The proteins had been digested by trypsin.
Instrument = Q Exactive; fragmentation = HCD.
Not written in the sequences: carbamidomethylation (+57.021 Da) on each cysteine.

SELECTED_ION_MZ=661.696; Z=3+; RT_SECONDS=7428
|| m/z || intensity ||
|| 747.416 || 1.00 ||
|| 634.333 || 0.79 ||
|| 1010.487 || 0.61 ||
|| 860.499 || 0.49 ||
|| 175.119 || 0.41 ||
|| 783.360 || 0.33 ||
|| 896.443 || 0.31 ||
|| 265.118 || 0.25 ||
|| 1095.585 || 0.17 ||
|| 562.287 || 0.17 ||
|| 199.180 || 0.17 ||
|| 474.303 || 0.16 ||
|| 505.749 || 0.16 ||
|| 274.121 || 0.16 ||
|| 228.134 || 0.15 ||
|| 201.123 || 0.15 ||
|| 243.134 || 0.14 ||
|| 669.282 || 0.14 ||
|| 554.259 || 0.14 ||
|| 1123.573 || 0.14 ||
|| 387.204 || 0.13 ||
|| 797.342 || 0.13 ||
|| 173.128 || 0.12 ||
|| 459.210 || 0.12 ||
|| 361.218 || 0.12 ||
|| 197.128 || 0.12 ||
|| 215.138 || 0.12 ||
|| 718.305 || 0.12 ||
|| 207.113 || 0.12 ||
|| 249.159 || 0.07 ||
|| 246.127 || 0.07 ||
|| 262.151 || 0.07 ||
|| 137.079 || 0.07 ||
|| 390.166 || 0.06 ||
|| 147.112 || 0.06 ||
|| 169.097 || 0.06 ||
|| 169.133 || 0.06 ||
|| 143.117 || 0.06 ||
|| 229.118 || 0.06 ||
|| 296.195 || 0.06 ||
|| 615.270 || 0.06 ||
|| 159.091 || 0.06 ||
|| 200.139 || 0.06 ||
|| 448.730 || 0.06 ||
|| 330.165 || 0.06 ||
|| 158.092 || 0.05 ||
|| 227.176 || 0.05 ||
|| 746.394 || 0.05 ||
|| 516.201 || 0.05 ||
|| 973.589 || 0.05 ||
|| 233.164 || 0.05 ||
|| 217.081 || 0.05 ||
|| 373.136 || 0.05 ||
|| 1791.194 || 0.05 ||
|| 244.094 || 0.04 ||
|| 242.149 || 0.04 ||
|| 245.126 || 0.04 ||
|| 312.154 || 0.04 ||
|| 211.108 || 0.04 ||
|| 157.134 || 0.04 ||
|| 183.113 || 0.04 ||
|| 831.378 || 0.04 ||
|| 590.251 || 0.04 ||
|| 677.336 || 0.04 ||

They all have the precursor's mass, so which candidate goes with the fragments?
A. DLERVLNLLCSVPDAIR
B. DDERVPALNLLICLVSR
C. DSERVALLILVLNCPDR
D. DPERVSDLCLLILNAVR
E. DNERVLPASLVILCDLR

The answer is DDERVPALNLLICLVSR, option B. Matched b and y ions stand at 2 for A, 17 for B, 3 for C, 1 for D and 2 for E.

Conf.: almost certain
Labelled peaks: 175.119 (y1), 262.151 (y2), 361.218 (y3), 474.303 (y4), 634.333 (y5), 747.416 (y6), 860.499 (y7), 973.589 (y8), 516.201 (b4), 615.270 (b5), 783.360 (b7), 896.443 (b8), 448.730 (b8^2), 1010.487 (b9), 505.749 (b9^2), 1123.573 (b10), 562.287 (b10^2), 158.092 (y1-NH3), 245.126 (y2-NH3), 169.097 (int(PA)), 169.133 (int(VP-CO)), 197.128 (int(VP)), 199.180 (int(LL-CO)), 200.139 (int(LN-CO)), 227.176 (int(LL)), 228.134 (int(LN)), 246.127 (int(IC-CO)), 274.121 (int(IC)), 387.204 (int(LIC))